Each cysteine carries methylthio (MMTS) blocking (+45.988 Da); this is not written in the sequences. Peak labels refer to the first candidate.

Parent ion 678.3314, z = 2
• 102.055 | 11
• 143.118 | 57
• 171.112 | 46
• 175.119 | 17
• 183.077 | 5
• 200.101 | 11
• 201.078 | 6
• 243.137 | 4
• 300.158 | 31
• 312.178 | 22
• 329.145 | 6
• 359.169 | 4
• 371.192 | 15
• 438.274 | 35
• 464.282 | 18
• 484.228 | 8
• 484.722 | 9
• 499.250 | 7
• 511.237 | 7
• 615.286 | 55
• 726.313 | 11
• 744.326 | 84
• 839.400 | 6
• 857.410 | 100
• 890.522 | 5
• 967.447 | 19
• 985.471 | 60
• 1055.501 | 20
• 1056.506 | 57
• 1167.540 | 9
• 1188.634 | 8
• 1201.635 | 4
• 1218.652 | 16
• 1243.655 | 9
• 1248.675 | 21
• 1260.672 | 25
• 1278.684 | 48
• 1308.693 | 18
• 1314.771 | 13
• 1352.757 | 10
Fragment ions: 175.12 y1 +R, 312.18 y2 +H, 615.29 y5 +SSE, 744.33 y6 +E, 857.41 y7 +L, 985.47 y8 +Q, 1056.51 y9 +A, 171.11 b2 +GL, 300.16 b3 +E, 371.19 b4 +A, 499.25 b5 +Q, 726.31 y6-H2O, 839.40 y7-H2O, 484.23 y8-H2O²⁺, 484.72 y8-NH3²⁺, 1167.54 y10-H2O, 143.12 a2, 200.10 int(AQ), 329.15 int(EAQ), 102.06 immonium E
Interpretation: GLEAQLESSEHR - confident, 99%
PTMs: none
Theoretical neutral mass: 1354.6477 Da
Error: +0.4 ppm
Explained intensity: 68%
Bonds covered: 8 of 11
Residues the ladder does not order: G1-L2, S8-E10

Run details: The specimen is from Arabidopsis thaliana. Sample conditions: extract: anti-GFP immunoprecipitation. Enzyme used for proteolysis: trypsin. Analysis was carried out on Orbitrap Exploris 480.